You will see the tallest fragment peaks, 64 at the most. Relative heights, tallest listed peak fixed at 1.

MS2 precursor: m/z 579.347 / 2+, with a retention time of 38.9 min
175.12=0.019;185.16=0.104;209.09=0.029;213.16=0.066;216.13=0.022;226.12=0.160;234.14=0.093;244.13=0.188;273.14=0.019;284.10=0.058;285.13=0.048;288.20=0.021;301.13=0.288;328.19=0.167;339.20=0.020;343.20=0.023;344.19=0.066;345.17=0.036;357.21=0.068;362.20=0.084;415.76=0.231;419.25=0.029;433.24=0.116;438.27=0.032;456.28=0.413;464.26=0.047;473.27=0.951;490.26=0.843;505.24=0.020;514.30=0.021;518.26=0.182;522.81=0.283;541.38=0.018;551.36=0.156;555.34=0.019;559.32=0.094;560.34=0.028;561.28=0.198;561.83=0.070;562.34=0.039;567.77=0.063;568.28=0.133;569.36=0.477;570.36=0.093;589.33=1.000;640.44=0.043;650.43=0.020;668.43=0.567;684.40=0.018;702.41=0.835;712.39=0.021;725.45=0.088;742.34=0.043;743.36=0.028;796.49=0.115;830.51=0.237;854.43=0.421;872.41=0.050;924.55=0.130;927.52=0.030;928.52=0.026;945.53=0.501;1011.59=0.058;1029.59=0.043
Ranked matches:
#1 IVDKIVGAQSK | 99%
Mods: none
Matched intensity: 78%
Observed mass: 1156.679 Da
Identified fragments: 185.16: a2, 213.16: b2, 216.13: y2-H2O, 234.14: y2, 244.13: DK internal, 328.19: b3, 343.20: y7-NH3 2+, 344.19: y3-H2O, 345.17: y3-NH3, 357.21: DKI internal, 362.20: y3, 415.76: y8 2+, 433.24: y4, 438.27: b4-H2O, 456.28: b4, 464.26: y9-H2O 2+, 473.27: y9 2+, 490.26: y5, 522.81: y10 2+, 551.36: b5-H2O, 569.36: b5, 589.33: y6, 640.44: a6, 668.43: b6, 684.40: y7-H2O, 702.41: y7, 725.45: b7, 796.49: b8, 830.51: y8, 924.55: b9, 927.52: y9-H2O, 928.52: y9-NH3, 945.53: y9, 1011.59: b10

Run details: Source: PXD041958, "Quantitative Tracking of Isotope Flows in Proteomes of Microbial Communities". Protease for the digest: trypsin. Acquisition: CID on LTQ Orbitrap Velos.